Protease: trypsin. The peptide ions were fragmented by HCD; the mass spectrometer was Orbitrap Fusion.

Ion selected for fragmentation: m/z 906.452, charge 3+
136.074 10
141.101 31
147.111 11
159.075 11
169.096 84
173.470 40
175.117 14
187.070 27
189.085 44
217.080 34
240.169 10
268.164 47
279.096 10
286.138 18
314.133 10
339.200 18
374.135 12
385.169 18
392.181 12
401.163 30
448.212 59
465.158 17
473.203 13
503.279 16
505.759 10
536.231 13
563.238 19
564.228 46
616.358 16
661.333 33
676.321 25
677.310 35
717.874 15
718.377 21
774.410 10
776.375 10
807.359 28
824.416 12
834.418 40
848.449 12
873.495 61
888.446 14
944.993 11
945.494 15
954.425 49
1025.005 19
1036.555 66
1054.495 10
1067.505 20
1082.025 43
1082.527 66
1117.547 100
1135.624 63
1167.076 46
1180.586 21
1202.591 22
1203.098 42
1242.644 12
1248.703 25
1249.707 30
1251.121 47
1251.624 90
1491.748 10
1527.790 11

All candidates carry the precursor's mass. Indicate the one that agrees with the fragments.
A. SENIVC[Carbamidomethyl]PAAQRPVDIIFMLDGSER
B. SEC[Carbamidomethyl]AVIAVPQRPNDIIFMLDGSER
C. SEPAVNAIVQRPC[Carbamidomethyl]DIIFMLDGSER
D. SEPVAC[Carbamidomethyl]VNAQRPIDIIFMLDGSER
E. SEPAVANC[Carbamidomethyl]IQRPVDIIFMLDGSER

(E)
b and y ions that find a matching peak: 13 for A, 11 for B, 16 for C, 13 for D and 21 for E.

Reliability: 99%
Interpreted peaks: y1 175.117; a2 189.085; b2 217.080; internal PAV 268.164; a3 286.138; b3 314.133; internal PAVA 339.200; b4 385.169; y4 448.212; y5 563.238; y6 676.321; y7 807.359; y14(2+) 824.416; y22(3+) 834.418; y15(2+) 888.446; y16(2+) 944.993; y16(2+) M+1 945.494; y8 954.425; y17(2+) 1025.005; y9 1067.505; y18(2+) 1082.025; y18(2+) M+1 1082.527; y19(2+) 1117.547; y20(2+) 1167.076; y10 1180.586; y21(2+) 1202.591; y21(2+) M+1 1203.098; y22(2+) 1251.121; y22(2+) M+1 1251.624; y13 1491.748